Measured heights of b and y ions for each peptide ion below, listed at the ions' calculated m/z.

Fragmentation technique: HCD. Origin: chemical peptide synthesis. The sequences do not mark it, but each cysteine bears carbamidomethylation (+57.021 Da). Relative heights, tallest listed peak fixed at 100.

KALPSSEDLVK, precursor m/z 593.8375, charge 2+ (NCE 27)
874.452=100 = y8
313.223=33 = b3
1058.573=23 = y10
987.536=22 = y9
1040.562=14 = b10
147.113=11 = y1
494.271=11 = y9++
941.494=11 = b9
828.410=10 = b8
437.729=9 = y8++
200.139=7 = b2
359.265=6 = y3
777.399=6 = y7
246.181=4 = y2
474.292=3 = y4
690.367=2 = y6
713.383=1 = b7

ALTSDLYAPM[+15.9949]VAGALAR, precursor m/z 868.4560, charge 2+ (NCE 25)
901.492=100 = y9
972.530=53 = y10
1135.593=42 = y11
835.420=17 = b8
488.235=13 = b5
601.319=12 = b6
764.383=12 = b7
1248.677=9 = y12
487.299=7 = y5
558.336=7 = y6
1363.704=5 = y13
185.128=4 = b2
246.156=4 = y2
286.176=4 = b3
1450.736=4 = y14
175.119=3 = y1
359.240=3 = y3
451.250=3 = y9++
657.404=2 = y7
776.395=2 = y15++
804.440=2 = y8
1178.576=2 = b11
1551.784=2 = y15
430.277=1 = y4
486.768=1 = y10++
725.872=1 = y14++
1377.672=1 = b14

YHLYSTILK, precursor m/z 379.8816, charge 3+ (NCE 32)
301.130=100 = b2
414.214=75 = b3
147.113=60 = y1
260.197=59 = y2
187.144=21 = y3++
373.281=18 = y3
474.329=13 = y4
577.277=9 = b4
561.361=6 = y5
664.309=3 = b5

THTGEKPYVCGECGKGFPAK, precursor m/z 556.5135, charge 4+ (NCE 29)
662.313=100 = y18+++
239.114=89 = b2
785.363=36 = y14++
605.771=32 = y11++
147.113=30 = y1
523.911=27 = y14+++
655.305=24 = y12++
315.203=21 = y3
628.631=21 = y17+++
519.293=15 = y5
340.162=13 = b3
736.837=12 = y13++
432.723=11 = y8++
526.226=11 = b5
525.755=9 = y10++
654.321=9 = b6
692.980=9 = b19+++
680.304=7 = b12++
704.409=7 = y7
636.950=6 = b17+++
864.440=6 = y8
218.150=5 = y2
507.256=5 = b9++
566.609=5 = y15+++
376.190=4 = b7++
457.722=4 = b8++
1050.504=4 = y10
587.271=3 = b10++
647.388=3 = y6
669.301=3 = b18+++
788.830=3 = b14++
849.411=3 = y15++
1210.534=3 = y11
352.708=2 = y7++
397.183=2 = b4
462.271=2 = y4
609.624=2 = y16+++
615.782=2 = b11++
760.319=2 = b13++
993.482=2 = y9
587.928=1 = b16+++
708.000=1 = y19+++
954.922=1 = b17++
1013.505=1 = b9

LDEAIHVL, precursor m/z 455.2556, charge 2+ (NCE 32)
368.229=100 = y3
229.118=57 = b2
796.420=54 = y7
681.393=29 = y6
429.198=15 = b4
552.350=15 = y5
481.313=13 = y4
778.409=9 = b7
231.170=7 = y2
358.161=7 = b3
132.102=6 = y1
679.341=6 = b6
340.174=3 = b6++
542.282=2 = b5

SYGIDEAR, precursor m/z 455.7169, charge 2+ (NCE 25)
660.331=100 = y6
490.226=20 = y4
251.103=17 = b2
308.124=11 = b3
603.310=7 = y5
246.156=5 = y2
375.199=5 = y3
412.201=5 = y7++
175.119=1 = y1
823.394=1 = y7

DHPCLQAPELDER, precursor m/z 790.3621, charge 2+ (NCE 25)
664.319=100 = y11++
1327.631=77 = y11
253.093=63 = b2
304.162=26 = y2
758.368=21 = y6
829.405=14 = y7
957.464=14 = y8
1276.563=14 = b11
732.849=13 = y12++
751.319=9 = b6
822.356=9 = b7
1070.548=9 = y9
1230.578=7 = y10
623.261=6 = b5
510.177=4 = b4
175.119=3 = y1
350.146=2 = b3
419.188=2 = y3
1161.536=2 = b10
1405.605=2 = b12
532.273=1 = y4
615.793=1 = y10++

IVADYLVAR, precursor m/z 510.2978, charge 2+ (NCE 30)
807.436=100 = y7
213.160=28 = b2
621.372=18 = y5
736.399=16 = y6
906.504=15 = y8
458.309=6 = y4
345.224=5 = y3
175.119=4 = y1
246.156=3 = y2
284.197=2 = b3
562.287=2 = b5
399.224=1 = b4

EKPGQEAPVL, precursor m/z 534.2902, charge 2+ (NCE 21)
132.102=100 = y1
328.223=68 = y3
810.436=54 = y8
740.357=32 = b7
258.145=21 = b2
936.479=18 = b9
419.209=16 = b8++
231.170=12 = y2
468.743=12 = b9++
399.260=7 = y4
355.198=5 = b3
669.320=5 = b6
370.682=4 = b7++
540.278=4 = b5

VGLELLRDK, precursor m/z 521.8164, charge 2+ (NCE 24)
472.282=100 = y8++
443.771=68 = y7++
773.452=66 = y6
644.409=55 = y5
531.325=50 = y4
943.557=33 = y8
896.520=26 = b8
399.224=22 = b4
147.113=20 = y1
270.181=19 = b3
418.241=18 = y3
781.493=15 = b7
387.229=14 = y6++
157.097=13 = b2
262.140=13 = y2
512.308=13 = b5
886.536=6 = y7

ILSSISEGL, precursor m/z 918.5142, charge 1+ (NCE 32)
227.175=100 = b2
401.239=72 = b4
314.207=40 = b3
405.198=26 = y4
189.123=16 = y2
514.324=14 = b5
518.282=12 = y5
318.166=9 = y3
601.356=9 = b6
132.102=5 = y1
787.420=5 = b8
605.314=4 = y6
692.346=4 = y7
730.398=4 = b7

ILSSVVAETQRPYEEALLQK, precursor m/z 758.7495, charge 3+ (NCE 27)
1024.537=100 = y18++
887.970=51 = y15++
838.436=28 = y14++
227.175=21 = b2
981.021=16 = y17++
1081.079=14 = y19++
937.505=12 = y16++
802.918=8 = y13++
275.171=5 = y2
314.207=4 = b3
388.255=4 = y3
738.396=4 = y12++
1090.578=4 = y9
147.113=3 = y1
500.308=3 = b5
887.455=3 = b16++
572.377=2 = y5
623.843=1 = y10++
701.419=1 = y6
1773.902=1 = b16

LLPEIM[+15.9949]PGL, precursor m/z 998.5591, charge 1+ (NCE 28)
772.391=100 = y7
713.390=64 = b6
433.212=52 = y4
286.176=40 = y3
566.355=22 = b5
453.271=18 = b4
546.296=5 = y5
227.175=3 = b2
867.464=3 = b8
885.475=3 = y8
324.228=2 = b3
810.443=1 = b7